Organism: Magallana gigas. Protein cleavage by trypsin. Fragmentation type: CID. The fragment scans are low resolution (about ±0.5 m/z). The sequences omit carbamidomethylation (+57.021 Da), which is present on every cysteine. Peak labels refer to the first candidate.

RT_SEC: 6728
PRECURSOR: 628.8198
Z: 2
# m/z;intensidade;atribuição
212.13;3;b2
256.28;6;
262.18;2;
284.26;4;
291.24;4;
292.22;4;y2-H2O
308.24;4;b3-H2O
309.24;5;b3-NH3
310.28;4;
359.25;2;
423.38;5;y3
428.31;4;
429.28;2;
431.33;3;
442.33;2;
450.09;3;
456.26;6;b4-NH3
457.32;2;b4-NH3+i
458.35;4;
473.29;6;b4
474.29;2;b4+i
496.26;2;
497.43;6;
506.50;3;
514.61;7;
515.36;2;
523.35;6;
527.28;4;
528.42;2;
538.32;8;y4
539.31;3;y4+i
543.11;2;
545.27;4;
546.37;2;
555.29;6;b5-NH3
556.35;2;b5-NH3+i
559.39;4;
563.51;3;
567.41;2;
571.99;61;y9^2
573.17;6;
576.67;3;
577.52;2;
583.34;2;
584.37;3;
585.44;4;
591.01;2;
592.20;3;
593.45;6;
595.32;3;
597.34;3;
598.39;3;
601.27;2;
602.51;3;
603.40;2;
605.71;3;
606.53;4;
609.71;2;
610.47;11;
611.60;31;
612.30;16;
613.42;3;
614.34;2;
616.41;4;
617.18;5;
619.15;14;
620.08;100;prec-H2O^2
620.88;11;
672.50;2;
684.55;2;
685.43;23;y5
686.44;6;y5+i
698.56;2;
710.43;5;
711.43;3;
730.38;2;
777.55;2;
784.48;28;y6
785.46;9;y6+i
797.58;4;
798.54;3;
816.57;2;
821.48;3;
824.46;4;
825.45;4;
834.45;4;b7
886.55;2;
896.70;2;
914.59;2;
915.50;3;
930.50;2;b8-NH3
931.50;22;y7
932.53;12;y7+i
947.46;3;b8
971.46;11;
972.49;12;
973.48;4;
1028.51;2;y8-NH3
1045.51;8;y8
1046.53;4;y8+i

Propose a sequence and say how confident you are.
#1 NPNFVFDIYK, probability 99%

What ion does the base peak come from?
m/z 620.08 is labelled prec-H2O^2, which refers to the whole peptide after loss of water.

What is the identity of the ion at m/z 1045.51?
Ion: y8. m/z: 1045.51. Corresponds to the last 8 residues (NFVFDIYK), charge 1+.